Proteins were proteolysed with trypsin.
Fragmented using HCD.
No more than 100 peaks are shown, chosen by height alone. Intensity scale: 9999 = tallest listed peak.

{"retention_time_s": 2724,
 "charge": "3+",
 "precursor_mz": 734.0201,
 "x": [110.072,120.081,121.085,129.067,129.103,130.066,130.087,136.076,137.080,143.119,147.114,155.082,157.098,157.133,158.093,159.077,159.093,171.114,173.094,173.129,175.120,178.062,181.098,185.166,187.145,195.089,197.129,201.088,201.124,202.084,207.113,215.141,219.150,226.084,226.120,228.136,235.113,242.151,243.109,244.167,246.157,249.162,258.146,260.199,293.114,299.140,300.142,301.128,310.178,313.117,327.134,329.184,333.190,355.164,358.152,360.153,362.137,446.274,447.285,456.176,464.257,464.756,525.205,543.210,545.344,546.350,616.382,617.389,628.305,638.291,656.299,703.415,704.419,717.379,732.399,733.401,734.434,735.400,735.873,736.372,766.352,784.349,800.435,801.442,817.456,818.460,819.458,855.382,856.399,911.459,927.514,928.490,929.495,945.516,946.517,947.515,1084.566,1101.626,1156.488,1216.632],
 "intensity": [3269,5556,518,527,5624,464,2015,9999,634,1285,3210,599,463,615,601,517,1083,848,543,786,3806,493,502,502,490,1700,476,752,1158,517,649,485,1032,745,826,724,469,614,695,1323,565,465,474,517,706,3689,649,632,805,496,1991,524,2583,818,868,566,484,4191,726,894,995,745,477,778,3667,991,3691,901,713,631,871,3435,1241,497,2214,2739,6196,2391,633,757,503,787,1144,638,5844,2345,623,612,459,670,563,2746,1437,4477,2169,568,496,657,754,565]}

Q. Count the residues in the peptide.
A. Residues: 20.

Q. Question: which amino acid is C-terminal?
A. R = arginine.

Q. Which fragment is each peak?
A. 175.120 (y1+), 246.157 (y2+), 333.190 (y3+), 446.274 (y4+), 545.344 (y5+), 616.382 (y6+), 703.415 (y7+), 817.456 (y8+), 945.516 (y9+), 1216.632 (y12+), 327.134 (b2+), 456.176 (b3+), 543.210 (b4+), 656.299 (b5+), 784.349 (b6+), 855.382 (b7+), 1156.488 (b10+), 158.093 (y1-NH3+), 800.435 (y8-NH3+), 927.514 (y9-H2O+), 928.490 (y9-NH3+), 464.257 (y9-H2O++), 525.205 (b4-H2O+), 638.291 (b5-H2O+), 766.352 (b6-H2O+), 299.140 (a2+), 628.305 (a5+), 129.103 (internal GV-CO), 143.119 (internal AV-CO), 157.098 (internal GV), 159.077 (internal SA), 171.114 (internal AV), 173.094 (internal AE-CO), 173.129 (internal SL-CO), 201.088 (internal AE), 201.124 (internal SL), 202.084 (internal NS), 228.136 (internal VQ), 242.151 (internal LQ), 243.109 (internal QN), 258.146 (internal SAV), 293.114 (internal YE), 329.184 (internal SLQ), 136.076 (Y immonium), 137.080 (Y immonium iso1), 300.142 (a2+ iso1), 464.756 (y9-H2O++ iso1), 546.350 (y5+ iso1), 617.389 (y6+ iso1), 704.419 (y7+ iso1), 801.442 (y8-NH3+ iso1), 818.460 (y8+ iso1), 819.458 (y8+ iso2), 929.495 (y9-NH3+ iso1), 946.517 (y9+ iso1), 947.515 (y9+ iso2)

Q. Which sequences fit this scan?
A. YYESLQAEDGVQNSAVLSAR - 0.99

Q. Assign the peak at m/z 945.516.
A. At m/z 945.516: y9+, corresponding to the last 9 residues (QNSAVLSAR), charge 1+.